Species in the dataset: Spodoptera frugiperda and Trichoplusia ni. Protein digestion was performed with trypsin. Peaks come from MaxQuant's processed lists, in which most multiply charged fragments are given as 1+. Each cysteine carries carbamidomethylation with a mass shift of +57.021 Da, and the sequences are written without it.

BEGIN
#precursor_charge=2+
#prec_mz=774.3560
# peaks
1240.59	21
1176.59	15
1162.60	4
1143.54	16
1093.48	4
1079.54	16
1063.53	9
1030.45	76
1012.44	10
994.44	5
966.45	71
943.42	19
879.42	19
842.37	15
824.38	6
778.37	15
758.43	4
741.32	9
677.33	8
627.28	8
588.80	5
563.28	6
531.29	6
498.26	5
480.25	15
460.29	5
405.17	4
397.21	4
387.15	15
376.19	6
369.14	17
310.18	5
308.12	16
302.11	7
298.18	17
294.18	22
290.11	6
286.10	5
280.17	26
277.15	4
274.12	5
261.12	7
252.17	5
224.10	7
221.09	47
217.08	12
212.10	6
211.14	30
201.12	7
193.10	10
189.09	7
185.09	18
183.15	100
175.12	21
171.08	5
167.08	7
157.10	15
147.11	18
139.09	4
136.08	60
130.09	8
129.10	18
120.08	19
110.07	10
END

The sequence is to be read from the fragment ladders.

Converting the precursor at m/z 774.3560 (2+) to neutral mass gives 1546.697 Da.

y ions, from the C-terminus, starting at water plus a proton (19.018):
y1 147.11: +128.09 = K
y2 294.18: +147.07 = F
y ion 480.25: +186.07 = a gap, perhaps W, or A + D, or E + G
y ion 627.28: +147.03 = M(+15.99)
y ion 741.32: +114.04 = N
y ion 842.37: +101.05 = T
y ion 943.42: +101.05 = T
y ion 1030.45: +87.03 = S
y ion 1143.54: +113.09 = L/I
y ion 1240.59: +97.05 = P
Taking the last y ion from MH+ leaves 307.11 = a gap, perhaps C(+57.02) + F

b ladder, read from the N-terminal end, beginning with a proton (1.007):
b2 221.09: +220.08 = a gap, perhaps G + Y
b3 308.12: +87.03 = S

Result: [220.08 Da]SPLSTTNM[Oxidation][186.07 Da]FK, incomplete where a mass is shown. L is written for L/I.

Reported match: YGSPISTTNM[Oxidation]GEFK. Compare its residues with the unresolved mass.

220.08 = YG (calculated 220.085)
186.07 = GE (calculated 186.064)
The peptide's calculated mass is 1546.697 Da.

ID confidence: 99%
Labelled peaks: imm. F at 120.08 | y1-18 at 129.10 | y1-17 at 130.09 | imm. Y at 136.08 | y1 at 147.11 | SP-28 internal at 157.10 | SP-18 internal at 167.08 | ST-18 internal at 171.08 | PI-28 internal at 183.15 | SP internal at 185.09 | ST internal at 189.09 | a2 at 193.10 | IS internal at 201.12 | PI internal at 211.14 | b2 at 221.09 | y2-17 at 277.15 | SPI-18 internal at 280.17 | b3-18 at 290.11 | y2 at 294.18 | SPI internal at 298.18 | b3 at 308.12 | y4 at 480.25 | y5-64 at 563.28 | y5 at 627.28 | y6-64 at 677.33 | y6 at 741.32 | y7-64 at 778.37 | y7 at 842.37 | y8-64 at 879.42 | y8 at 943.42 | y9-64 at 966.45 | y9-18 at 1012.44 | y9 at 1030.45 | y10-64 at 1079.54 | y10 at 1143.54 | y11-64 at 1176.59 | y11 at 1240.59